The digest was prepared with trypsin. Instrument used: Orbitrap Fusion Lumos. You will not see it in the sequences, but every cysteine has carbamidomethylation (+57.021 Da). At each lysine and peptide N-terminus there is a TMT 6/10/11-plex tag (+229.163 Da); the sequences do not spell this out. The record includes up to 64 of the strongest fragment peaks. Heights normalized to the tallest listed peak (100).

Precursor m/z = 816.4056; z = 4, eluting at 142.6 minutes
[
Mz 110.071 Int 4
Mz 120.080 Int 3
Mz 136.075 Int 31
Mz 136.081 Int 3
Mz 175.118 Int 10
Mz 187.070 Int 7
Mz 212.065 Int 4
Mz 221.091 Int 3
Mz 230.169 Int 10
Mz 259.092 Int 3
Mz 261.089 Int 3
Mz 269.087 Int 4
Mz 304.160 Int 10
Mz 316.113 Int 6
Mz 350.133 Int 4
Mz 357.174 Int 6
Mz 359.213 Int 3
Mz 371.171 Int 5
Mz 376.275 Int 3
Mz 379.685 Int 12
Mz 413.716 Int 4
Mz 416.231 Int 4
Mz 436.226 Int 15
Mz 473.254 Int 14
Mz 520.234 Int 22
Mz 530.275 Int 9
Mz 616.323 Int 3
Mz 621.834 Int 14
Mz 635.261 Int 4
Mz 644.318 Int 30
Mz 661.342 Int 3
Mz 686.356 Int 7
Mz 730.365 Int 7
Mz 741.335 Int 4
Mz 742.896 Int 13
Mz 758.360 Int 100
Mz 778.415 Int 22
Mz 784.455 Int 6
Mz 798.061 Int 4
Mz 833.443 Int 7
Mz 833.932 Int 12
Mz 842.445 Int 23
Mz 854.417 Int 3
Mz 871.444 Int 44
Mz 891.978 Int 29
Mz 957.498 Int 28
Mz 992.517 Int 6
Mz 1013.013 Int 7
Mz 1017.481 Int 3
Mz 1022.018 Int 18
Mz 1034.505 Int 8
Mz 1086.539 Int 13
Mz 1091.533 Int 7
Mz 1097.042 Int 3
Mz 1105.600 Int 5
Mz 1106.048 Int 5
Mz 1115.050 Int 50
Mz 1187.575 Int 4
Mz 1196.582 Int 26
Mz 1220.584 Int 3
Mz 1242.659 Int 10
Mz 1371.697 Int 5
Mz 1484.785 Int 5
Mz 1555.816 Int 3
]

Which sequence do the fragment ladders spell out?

For the precursor at m/z 816.4056 in charge state 4+, the neutral mass is 3261.593 Da.

y ions, from the C-terminus, starting at water plus a proton (19.018):
y1 175.118: +156.100 = R
y2 304.160: +129.042 = E
y4 520.234: +216.074 = a gap, perhaps D + T, or E + S
y5 635.261: +115.027 = D
y6 992.517: +357.256 = K(+229.16)
y7 1105.600: +113.083 = L/I
y8 1242.659: +137.059 = H
y9 1371.697: +129.038 = E
y10 1484.785: +113.088 = L/I
y11 1555.816: +71.031 = A
Mass difference, last y ion to MH+: 1706.78 = a gap, left open

The b ions, taken from the N-terminus, build up from a proton (1.007):
b1 359.213: +358.206 = E with the terminal +229.16
b2 416.231: +57.018 = G
b3 473.254: +57.023 = G
b4 530.275: +57.021 = G
b5 644.318: +114.043 = N
b6 758.360: +114.042 = N
b7 871.444: +113.084 = L/I
b8 1034.505: +163.061 = Y
b9 1091.533: +57.028 = G

From b 1091.533, y 1555.816 and the neutral mass: 616.26 = a gap, left open

What the steps support is EGGGNNLYG{616.26}ALEHLKD{216.074}ER; they leave the rest open. L = Leu or Ile.

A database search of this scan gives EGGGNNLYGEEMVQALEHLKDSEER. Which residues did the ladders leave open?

EEMVQ weighs 616.253, for the gap of 616.26.
SE weighs 216.075, for the gap of 216.074.
The whole peptide comes to 3261.598 Da, against 3261.593 measured.

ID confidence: 99%
Annotated peaks: 110.071 immonium H, 136.075 immonium Y, 175.118 y1, 187.070 GE internal, 221.091 YG internal, 230.169 intact tag, 259.092 EE internal, 261.089 EM internal, 304.160 y2, 316.113 GEE internal, 350.133 YGE internal, 359.213 b1, 416.231 b2, 473.254 b3, 520.234 y4, 530.275 b4, 616.323 a5, 621.834 y8 2+, 635.261 y5, 644.318 b5, 686.356 y9 2+, 730.365 a6, 741.335 b6-NH3, 742.896 y10 2+, 758.360 b6, 778.415 y11 2+, 798.061 y18 3+, 833.443 y12-H2O 2+, 833.932 y12-NH3 2+, 842.445 y12 2+, 854.417 b7-NH3, 871.444 b7, 891.978 y13 2+, 957.498 y14 2+, 992.517 y6, 1013.013 y15-H2O 2+, 1017.481 b8-NH3, 1022.018 y15 2+, 1034.505 b8, 1086.539 y16 2+, 1091.533 b9, 1105.600 y7, 1106.048 y17-H2O 2+, 1115.050 y17 2+, 1187.575 y18-H2O 2+, 1196.582 y18 2+, 1242.659 y8, 1371.697 y9, 1484.785 y10, 1555.816 y11